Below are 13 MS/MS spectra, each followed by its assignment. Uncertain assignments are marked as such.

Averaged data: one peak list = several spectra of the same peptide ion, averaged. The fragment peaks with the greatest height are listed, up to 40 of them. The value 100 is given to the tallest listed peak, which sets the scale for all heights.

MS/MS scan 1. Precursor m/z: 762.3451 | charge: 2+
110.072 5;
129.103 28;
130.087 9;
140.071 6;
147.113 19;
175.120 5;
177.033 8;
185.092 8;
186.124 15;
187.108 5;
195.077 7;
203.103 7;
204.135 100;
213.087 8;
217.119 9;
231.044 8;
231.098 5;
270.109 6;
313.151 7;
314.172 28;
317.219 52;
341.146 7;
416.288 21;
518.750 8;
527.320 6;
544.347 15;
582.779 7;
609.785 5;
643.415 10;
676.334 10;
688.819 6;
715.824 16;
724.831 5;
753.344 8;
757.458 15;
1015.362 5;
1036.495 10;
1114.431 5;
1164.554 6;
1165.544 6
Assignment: ETGAC[Glutathione]NVQVIGK
Match confidence: almost certain
Alternative assignments: n/a
Interpreted peaks: 204.135 is y2, 317.219 is y3, 129.103 is y1-H2O, 416.288 is y4, 147.113 is y1, 544.347 is y5, 757.458 is y7, 186.124 is y2-H2O, 643.415 is y6, 130.087 is y1-NH3, 213.087 is b2-H2O, 753.344 is precursor-H2O++, 203.103 is a2, 341.146 is b4-H2O, 688.819 is y11-H2O++, 1165.544 is y8, 270.109 is b3-H2O, 527.320 is y5-NH3, 231.098 is b2, 187.108 is y2-NH3

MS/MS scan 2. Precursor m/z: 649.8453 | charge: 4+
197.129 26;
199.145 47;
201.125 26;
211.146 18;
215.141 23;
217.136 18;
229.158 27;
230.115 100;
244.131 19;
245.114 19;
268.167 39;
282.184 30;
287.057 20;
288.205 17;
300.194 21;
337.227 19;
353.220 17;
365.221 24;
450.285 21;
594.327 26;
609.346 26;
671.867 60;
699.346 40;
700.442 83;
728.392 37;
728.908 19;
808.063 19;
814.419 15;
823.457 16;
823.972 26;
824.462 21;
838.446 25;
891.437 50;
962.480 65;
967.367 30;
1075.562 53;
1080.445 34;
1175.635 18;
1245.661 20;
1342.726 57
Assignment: VVTAPTNGAC[Carbamidomethyl]GIIPAVLAYYDKFR
Match confidence: highly likely
Alternative assignments: n/a
Interpreted peaks: 962.480 is y7, 671.867 is y11++, 1342.726 is y11, 1075.562 is y8, 891.437 is y6, 199.145 is b2, 268.167 is int(PAV), 282.184 is b3-H2O, 300.194 is b3, 450.285 is y3, 1245.661 is y10, 217.136 is y3-NH3++, 353.220 is b4-H2O

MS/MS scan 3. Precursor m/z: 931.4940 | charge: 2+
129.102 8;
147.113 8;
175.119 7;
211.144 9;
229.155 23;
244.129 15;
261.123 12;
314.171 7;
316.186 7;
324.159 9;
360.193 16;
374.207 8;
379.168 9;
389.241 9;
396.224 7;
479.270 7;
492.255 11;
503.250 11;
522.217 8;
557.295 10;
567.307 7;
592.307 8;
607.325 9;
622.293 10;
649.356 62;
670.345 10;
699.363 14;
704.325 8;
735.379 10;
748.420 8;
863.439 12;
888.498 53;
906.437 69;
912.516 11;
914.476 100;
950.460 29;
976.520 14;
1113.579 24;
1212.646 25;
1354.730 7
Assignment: IGQAHDIQ[Deamidated]IHVPYLEK
Match confidence: highly likely
Alternative assignments: IGQ[Deamidated]AHDIQIHVPYLEK, less likely
The peaks do not settle the modification site.
Interpreted peaks for the first candidate: 649.356 is y5, 735.379 is b7, 622.293 is b6, 607.325 is b11++, 389.241 is y3, 147.113 is y1, 748.420 is y6, 129.102 is y1-H2O

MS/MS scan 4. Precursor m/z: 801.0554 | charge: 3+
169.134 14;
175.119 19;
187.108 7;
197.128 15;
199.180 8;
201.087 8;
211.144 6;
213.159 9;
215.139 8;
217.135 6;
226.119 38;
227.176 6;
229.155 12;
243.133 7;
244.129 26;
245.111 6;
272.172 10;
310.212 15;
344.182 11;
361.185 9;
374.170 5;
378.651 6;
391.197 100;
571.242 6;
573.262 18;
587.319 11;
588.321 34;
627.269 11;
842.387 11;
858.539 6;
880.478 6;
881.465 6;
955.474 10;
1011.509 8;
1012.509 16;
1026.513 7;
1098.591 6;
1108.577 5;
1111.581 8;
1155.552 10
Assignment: LIEQGDDAIAEVLNLW[Trioxidation]PDADR
Match confidence: highly likely
Alternative assignments: n/a
Interpreted peaks: 175.119 is y1, 573.262 is y5, 842.387 is b8, 1155.552 is b11, 955.474 is b9, 361.185 is y3, 199.180 is a2, 1026.513 is b10, 227.176 is b2

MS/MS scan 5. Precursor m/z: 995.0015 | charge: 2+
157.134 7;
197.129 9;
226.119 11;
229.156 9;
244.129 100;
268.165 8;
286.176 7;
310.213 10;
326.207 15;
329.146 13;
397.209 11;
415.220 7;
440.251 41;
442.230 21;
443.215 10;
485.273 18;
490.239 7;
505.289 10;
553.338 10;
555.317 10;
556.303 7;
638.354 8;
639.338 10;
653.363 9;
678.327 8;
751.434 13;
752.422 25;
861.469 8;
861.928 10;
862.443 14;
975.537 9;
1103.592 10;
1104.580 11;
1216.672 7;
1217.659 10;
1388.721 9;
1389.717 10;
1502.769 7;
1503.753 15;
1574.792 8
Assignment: ALTEANGDIELAIENMR[Deamidated]K
Match confidence: more likely than not
Alternative assignments: ALTEANGDIELAIEN[Deamidated]MRK, less likely
The peaks do not settle the modification site.
Interpreted peaks for the first candidate: 1503.753 is y13, 862.443 is y7, 1104.580 is y9, 397.209 is b4-H2O, 1389.717 is y12, 1217.659 is y10, 975.537 is y8, 1574.792 is y14, 678.327 is y5, 268.165 is b3-H2O, 157.134 is a2, 286.176 is b3, 415.220 is b4

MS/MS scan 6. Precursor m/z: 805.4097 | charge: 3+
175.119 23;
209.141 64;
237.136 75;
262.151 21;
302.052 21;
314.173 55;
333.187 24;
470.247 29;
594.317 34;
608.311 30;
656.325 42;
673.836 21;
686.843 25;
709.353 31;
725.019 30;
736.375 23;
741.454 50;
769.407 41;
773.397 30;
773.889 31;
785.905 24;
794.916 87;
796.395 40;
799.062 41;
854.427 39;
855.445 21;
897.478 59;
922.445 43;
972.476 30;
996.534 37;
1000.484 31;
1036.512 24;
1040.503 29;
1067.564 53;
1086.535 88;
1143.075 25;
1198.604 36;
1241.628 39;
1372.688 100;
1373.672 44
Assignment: KITAGVHAEN[Deamidated]GHMAVQLWHTGR
Match confidence: almost certain
Alternative assignments: n/a
Interpreted peaks: 897.478 is y7, 1067.564 is y9, 656.325 is y5, 769.407 is y6, 854.427 is y15++, 996.534 is y8, 1198.604 is y10, 972.476 is y17++, 725.019 is y20+++, 470.247 is y4, 333.187 is y3, 1036.512 is y19++, 175.119 is y1

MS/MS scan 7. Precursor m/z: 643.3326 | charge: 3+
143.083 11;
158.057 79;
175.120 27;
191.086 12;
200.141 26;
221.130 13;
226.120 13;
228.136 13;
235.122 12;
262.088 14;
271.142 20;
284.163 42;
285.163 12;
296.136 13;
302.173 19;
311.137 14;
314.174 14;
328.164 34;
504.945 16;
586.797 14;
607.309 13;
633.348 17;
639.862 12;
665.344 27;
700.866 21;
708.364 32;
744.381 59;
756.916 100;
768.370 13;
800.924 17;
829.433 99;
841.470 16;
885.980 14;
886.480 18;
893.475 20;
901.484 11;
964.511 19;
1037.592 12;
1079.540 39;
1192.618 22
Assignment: [Carbamyl]-NIGISAHIDAGKTTTTER
Match confidence: almost certain
Alternative assignments: n/a
Interpreted peaks: 829.433 is y16++, 158.057 is b1, 744.381 is y14++, 1079.540 is y10, 328.164 is b3, 708.364 is y6, 175.120 is y1, 665.344 is y12++, 1192.618 is y11, 700.866 is y13++, 893.475 is y8, 271.142 is b2, 964.511 is precursor++, 886.480 is y17++ isotope, 800.924 is y15++, 311.137 is b3-NH3, 885.980 is y17++, 607.309 is y5, 296.136 is int(SAH)

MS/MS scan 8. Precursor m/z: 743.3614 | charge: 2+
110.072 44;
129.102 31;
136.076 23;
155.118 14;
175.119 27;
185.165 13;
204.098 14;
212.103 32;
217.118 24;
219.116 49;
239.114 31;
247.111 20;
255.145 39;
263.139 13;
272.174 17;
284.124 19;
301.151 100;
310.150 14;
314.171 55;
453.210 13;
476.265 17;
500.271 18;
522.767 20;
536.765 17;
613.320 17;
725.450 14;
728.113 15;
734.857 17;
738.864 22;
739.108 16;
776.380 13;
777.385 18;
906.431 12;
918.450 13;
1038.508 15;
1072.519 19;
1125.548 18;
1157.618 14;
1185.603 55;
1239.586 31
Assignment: THAMTDHIIFDGK
Match confidence: about even
Alternative assignments: n/a
Interpreted peaks: 301.151 is y3-H2O, 110.072 is Imm-H, 239.114 is b2, 129.102 is y1-H2O, 734.857 is precursor-NH3++, 310.150 is b3

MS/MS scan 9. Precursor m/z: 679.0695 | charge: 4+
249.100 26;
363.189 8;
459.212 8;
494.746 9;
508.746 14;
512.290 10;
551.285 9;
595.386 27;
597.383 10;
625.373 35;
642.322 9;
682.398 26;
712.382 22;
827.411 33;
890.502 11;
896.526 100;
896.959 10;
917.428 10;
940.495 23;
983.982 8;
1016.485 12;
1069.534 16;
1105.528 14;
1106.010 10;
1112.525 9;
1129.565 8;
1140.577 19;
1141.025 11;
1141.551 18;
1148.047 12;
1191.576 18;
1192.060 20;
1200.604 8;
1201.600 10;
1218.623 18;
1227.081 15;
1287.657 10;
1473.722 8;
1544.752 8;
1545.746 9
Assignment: M[Oxidation]LATANEVADHADAFAELDYNIFR
Match confidence: almost certain
Alternative assignments: n/a
Interpreted peaks: 827.411 is y6, 940.495 is y7, 712.382 is y5, 1192.060 is y21++ isotope, 1140.577 is y9, 1191.576 is y21++, 1069.534 is y8, 1227.081 is y22++, 1105.528 is y19++, 1141.025 is y20++, 917.428 is b9, 1287.657 is y10, 1545.746 is y13 isotope, 642.322 is y23++++, 1544.752 is y13, 983.982 is y17++, 1473.722 is y12

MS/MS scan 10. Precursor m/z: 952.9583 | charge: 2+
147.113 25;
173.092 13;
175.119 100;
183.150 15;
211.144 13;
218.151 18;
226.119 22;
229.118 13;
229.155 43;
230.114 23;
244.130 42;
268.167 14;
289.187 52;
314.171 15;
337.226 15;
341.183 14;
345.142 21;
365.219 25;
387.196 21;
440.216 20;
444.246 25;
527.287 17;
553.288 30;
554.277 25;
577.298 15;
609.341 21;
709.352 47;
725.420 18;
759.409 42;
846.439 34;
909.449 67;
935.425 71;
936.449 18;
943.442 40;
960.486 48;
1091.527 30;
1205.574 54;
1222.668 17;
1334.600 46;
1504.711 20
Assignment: ATIDGLENMNSPE[Methyl]MVAAK
Match confidence: almost certain
Alternative assignments: n/a
Interpreted peaks: 1205.574 is y11, 289.187 is y3, 960.486 is y9, 1334.600 is y12, 759.409 is y7, 846.439 is y8, 1091.527 is y10, 147.113 is y1, 1504.711 is y14, 440.216 is b5-H2O, 218.151 is y2, 268.167 is b3-H2O, 173.092 is b2, 229.118 is int(ID)

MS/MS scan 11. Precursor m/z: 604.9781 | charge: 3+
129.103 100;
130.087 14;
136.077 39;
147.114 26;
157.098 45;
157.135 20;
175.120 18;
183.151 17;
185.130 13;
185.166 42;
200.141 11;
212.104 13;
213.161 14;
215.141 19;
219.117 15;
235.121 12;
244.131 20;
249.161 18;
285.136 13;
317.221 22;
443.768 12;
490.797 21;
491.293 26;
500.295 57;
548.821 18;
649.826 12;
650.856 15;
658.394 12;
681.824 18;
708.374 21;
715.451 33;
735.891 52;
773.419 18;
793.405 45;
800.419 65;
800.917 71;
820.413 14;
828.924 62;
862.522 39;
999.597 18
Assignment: [Carbamyl]-LADLRGQNEDQNVGIK
Match confidence: highly likely
Alternative assignments: n/a
Interpreted peaks: 129.103 is a1, 828.924 is y15++, 735.891 is y13++, 157.098 is b1, 793.405 is y14++, 147.114 is y1, 317.221 is y3, 773.419 is y7, 820.413 is y15-NH3++, 130.087 is y1-NH3, 658.394 is y6, 200.141 is a2

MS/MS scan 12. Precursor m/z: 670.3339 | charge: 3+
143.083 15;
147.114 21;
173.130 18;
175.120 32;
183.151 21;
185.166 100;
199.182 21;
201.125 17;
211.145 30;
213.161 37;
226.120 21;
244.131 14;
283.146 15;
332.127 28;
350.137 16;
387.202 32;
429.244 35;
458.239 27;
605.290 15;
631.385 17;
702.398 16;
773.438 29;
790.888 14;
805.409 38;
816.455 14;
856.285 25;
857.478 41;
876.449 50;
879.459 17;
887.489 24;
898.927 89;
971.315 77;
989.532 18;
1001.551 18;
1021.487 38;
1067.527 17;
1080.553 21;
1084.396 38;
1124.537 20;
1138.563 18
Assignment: LVTDEAELAGMPESALAAAK with a sodium ion in place of a proton (+21.982 Da); the site is not settled
Match confidence: highly likely
Alternative assignments: n/a
Interpreted peaks: 185.166 is a2, 898.927 is y18++, 857.478 is y9, 1021.487 is b10, 213.161 is b2, 147.114 is y1, 201.125 is y2-NH3, 631.385 is y7, 790.888 is y16++

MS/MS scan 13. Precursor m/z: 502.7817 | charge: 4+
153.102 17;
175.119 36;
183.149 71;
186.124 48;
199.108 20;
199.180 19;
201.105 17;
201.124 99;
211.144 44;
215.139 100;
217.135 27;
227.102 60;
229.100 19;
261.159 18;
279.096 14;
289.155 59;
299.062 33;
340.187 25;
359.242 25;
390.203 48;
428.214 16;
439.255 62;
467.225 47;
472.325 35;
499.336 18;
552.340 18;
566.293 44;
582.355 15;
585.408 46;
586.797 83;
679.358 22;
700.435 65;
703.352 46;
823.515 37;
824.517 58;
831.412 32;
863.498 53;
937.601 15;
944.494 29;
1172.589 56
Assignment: PLLDIVGKPMIQHVYER
Match confidence: almost certain
Alternative assignments: n/a
Interpreted peaks: 586.797 is y9++, 183.149 is a2, 439.255 is b4, 1172.589 is y9, 467.225 is y3, 703.352 is y5, 211.144 is b2, 566.293 is y4, 175.119 is y1, 831.412 is y6, 944.494 is y7, 679.358 is y11++, 552.340 is b5

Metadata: Sample origin: Escherichia coli. Fragment ions were generated by HCD.